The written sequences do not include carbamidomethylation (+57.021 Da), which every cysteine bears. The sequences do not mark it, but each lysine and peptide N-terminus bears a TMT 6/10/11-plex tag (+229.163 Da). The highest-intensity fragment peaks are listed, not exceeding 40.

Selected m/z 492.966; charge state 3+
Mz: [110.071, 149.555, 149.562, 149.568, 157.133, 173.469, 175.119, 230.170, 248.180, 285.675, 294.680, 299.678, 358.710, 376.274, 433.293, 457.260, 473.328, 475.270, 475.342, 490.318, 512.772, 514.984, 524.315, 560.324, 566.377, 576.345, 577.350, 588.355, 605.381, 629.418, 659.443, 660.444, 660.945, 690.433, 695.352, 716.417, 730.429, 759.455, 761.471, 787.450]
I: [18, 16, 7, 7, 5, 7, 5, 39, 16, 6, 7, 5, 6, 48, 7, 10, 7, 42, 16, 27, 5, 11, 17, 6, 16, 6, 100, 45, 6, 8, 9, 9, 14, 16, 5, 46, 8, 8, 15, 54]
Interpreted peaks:
m/z 230.170: whole tag
m/z 376.274: y1
m/z 457.260: b3-H2O
m/z 475.270: b3
m/z 490.318: y2
m/z 560.324: y3-NH3
m/z 577.350: y3
m/z 588.355: b4
m/z 690.433: y4
m/z 716.417: b5
m/z 759.455: a6
m/z 761.471: y5
m/z 787.450: b6
Proposed sequence: SGTLQAISNK
Confidence: confident, 99%
Calculated monoisotopic mass: 1475.8713 Da | Intensity explained: 65% | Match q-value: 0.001 | Protein: Uncharacterized protein CTHT_0071780 (CTHT_0071780, P0CT47) | Location: 311-320 | Taxon: Chaetomium thermophilum

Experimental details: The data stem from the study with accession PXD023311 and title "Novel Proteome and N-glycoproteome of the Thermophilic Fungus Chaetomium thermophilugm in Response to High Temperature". The sample originates from Thermochaetoides thermophila. The sample: strain: CGMCC 3.17990; material: mycelium; medium: CCM medium; time: 3 days growth; temperature: 30, 50 and 55 °C mixed in one TMT set; fraction: 1. Proteins were digested with trypsin. Note that the data were acquired on Q Exactive Plus with HCD fragmentation.